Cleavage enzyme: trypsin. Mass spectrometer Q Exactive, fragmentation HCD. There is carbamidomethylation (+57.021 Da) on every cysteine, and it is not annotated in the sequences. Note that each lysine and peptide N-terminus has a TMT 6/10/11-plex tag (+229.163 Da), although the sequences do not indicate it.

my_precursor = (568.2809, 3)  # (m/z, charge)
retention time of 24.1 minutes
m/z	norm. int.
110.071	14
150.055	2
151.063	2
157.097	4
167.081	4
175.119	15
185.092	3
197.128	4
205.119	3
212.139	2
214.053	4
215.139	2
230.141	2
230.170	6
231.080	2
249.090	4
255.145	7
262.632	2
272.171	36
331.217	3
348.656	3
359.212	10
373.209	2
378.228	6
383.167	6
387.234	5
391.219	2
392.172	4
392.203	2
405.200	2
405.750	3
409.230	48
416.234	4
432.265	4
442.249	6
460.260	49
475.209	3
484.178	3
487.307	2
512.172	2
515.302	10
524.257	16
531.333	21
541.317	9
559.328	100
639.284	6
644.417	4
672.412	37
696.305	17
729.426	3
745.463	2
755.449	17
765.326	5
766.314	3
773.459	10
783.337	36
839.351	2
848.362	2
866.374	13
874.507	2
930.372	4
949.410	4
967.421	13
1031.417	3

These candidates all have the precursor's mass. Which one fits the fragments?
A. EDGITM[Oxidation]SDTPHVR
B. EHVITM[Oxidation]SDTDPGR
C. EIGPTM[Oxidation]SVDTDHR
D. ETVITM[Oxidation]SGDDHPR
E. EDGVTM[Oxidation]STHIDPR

Candidate D, ETVITM[Oxidation]SGDDHPR.

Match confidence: 0.99
Identified fragments:
110.07,imm. H
175.12,y1
197.13,internal IT-H2O
205.12,y3++
215.14,internal IT
230.17,tag ion
231.08,internal TM[Oxidation]-H2O
249.09,internal TM[Oxidation]
255.15,y2-NH3
262.63,y4++
272.17,y2
331.22,a1
348.66,y6++
359.21,b1
383.17,y7-H2O++
391.22,y3-H2O
392.17,y7++
392.20,y3-NH3
409.23,y3
432.27,a2
442.25,b2-H2O
460.26,b2
524.26,y4
531.33,a3
541.32,b3-H2O
559.33,b3
639.28,y5
644.42,a4
672.41,b4
696.31,y6
745.46,a5
755.45,b5-H2O
765.33,y7-H2O
766.31,y7-NH3
773.46,b5
783.34,y7
866.37,y8-CH4SO
930.37,y8
967.42,y9-CH4SO
1031.42,y9